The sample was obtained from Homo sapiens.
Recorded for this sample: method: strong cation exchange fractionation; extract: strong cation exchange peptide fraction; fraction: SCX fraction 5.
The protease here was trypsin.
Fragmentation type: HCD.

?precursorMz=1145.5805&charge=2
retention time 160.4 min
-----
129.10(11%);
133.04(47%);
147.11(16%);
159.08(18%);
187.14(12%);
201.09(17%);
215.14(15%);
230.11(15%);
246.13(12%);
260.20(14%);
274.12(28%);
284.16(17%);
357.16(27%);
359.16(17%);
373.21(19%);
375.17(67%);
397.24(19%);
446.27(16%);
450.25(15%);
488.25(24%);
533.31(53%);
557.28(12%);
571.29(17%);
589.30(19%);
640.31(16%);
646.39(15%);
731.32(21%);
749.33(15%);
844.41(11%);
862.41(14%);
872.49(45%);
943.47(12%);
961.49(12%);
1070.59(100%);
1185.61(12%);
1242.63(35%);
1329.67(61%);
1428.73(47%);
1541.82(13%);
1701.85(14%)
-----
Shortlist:
1. TLC(+57.02)LTC(+57.02)IVSGDPTPEISWLK: 99%
Modified residues: carbamidomethylation on C3 and carbamidomethylation on C6
Calculated mass: 2289.1385 Da
Explained intensity: 85%
Cleavages seen: 16 of 19
Neutral mass: 2289.146 Da
Order taken from the database: T1-L2, P12-T13, P14-E15
Ions assigned: y9 = 1070.59; b3 = 375.17; y12 = 1329.67; y4 = 533.31; y13 = 1428.73; Imm-C(cam) = 133.04; y7 = 872.49; y11 = 1242.63; LC(+57.02) internal = 274.12; b3-H2O = 357.16; b4 = 488.25; b6-H2O = 731.32; b5 = 589.30; b5-H2O = 571.29; VSGD internal = 359.16; y1 = 147.11; y3 = 446.27; y5 = 646.39; b2 = 215.14; b6 = 749.33; y15 = 1701.85; y2 = 260.20; b7 = 862.41; y14 = 1541.82; b8 = 961.49; LC(+57.02)-CO internal = 246.13; a2 = 187.14; b8-H2O = 943.47; y10 = 1185.61; b7-H2O = 844.41; y1-H2O = 129.10